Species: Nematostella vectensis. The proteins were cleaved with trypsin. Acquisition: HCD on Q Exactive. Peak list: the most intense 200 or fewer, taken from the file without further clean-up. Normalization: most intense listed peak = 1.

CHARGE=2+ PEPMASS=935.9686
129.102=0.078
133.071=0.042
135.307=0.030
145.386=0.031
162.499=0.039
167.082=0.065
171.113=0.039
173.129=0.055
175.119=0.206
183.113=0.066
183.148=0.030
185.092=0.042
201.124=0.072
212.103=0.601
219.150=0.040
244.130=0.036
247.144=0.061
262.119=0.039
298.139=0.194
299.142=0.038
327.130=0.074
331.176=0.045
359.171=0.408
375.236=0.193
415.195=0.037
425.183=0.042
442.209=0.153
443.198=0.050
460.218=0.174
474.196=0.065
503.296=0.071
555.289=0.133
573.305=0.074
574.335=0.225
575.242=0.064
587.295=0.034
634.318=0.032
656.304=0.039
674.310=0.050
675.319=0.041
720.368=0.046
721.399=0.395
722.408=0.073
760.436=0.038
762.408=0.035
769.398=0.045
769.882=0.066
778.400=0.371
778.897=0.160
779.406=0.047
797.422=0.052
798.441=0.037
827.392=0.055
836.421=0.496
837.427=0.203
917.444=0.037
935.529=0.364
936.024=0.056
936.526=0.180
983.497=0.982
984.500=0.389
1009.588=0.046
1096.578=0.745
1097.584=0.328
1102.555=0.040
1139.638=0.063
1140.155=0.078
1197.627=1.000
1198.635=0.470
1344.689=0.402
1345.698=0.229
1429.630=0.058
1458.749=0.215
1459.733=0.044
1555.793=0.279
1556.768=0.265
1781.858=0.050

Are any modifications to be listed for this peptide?
No modifications to list.

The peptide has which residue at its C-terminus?
Arginine [R].

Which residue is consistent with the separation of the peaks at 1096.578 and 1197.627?
Between the peaks lies a gap of 101.049, matching threonine (T), for which the residue mass is 101.048.

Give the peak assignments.
173.129 -> a2; 175.119 -> y1; 183.113 -> b2-H2O; 201.124 -> b2; 212.103 -> int(PN); 262.119 -> int(NF); 298.139 -> b3-H2O; 299.142 -> b3-H2O isotope; 327.130 -> int(DPN); 359.171 -> int(PNF); 375.236 -> y3; 460.218 -> int(PNFT); 474.196 -> int(DPNF); 503.296 -> y4; 573.305 -> int(PNFTL); 574.335 -> y5; 656.304 -> b6-H2O; 674.310 -> b6; 675.319 -> b6 isotope; 721.399 -> y6; 722.408 -> y6 isotope; 769.398 -> y13-H2O²⁺; 769.882 -> y13-NH3²⁺; 778.400 -> y13²⁺; 778.897 -> y13²⁺ isotope; 779.406 -> y13²⁺ 2nd isotope; 827.392 -> y14-NH3²⁺; 836.421 -> y7; 837.427 -> y7 isotope; 983.497 -> y8; 984.500 -> y8 isotope; 1096.578 -> y9; 1097.584 -> y9 isotope; 1197.627 -> y10; 1198.635 -> y10 isotope; 1344.689 -> y11; 1345.698 -> y11 isotope; 1458.749 -> y12; 1555.793 -> y13

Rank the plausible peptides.
- VTDPNFTLFDFAQSLR [99%]

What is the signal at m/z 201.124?
m/z 201.124 is due to b2, that is, the first 2 residues (VT), charge 1+.

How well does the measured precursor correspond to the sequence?
By calculation the m/z is 935.9703, which means an error of -1.9 ppm.

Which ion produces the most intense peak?
m/z 1197.627 = y10; the last 10 residues (TLFDFAQSLR), charge 1+.

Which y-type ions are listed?
y1, y3, y4, y5, y6, y7, y8, y9, y10, y11, y12 and y13.